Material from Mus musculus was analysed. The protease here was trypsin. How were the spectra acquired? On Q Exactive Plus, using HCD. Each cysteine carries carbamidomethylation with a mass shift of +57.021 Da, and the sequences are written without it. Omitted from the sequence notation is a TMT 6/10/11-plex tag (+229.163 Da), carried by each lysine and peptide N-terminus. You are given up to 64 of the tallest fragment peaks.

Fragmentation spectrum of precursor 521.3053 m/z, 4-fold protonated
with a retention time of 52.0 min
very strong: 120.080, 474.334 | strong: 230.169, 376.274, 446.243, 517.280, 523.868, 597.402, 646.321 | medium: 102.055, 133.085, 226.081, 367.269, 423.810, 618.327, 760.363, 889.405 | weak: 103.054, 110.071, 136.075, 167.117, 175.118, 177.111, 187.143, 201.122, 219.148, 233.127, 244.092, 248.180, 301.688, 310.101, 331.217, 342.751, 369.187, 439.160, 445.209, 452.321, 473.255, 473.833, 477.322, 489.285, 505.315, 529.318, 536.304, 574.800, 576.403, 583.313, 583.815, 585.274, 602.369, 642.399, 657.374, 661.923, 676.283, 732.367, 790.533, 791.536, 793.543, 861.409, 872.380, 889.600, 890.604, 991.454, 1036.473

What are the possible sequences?
TN(deam)AENEFVTIKK
Est. probability: 99%

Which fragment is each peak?
  376.274 y1
  367.269 y2²⁺
  423.810 y3²⁺
  474.334 y4²⁺
  523.868 y5²⁺
  597.402 y6²⁺
  661.923 y7²⁺
  331.217 b1
  446.243 b2
  517.280 b3
  646.321 b4
  760.363 b5
  889.405 b6
  1036.473 b7
  872.380 b6-NH3
  489.285 a3
  618.327 a4
  732.367 a5
  861.409 a6
  201.122 internal-VT
  226.081 internal-EN-H2O
  244.092 internal-EN
  102.055 immonium E
  120.080 immonium F
  230.169 cleaved tag

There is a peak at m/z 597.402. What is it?
That's y6²⁺ at m/z 597.402, in other words the last 6 residues (FVTIKK), charge 2+.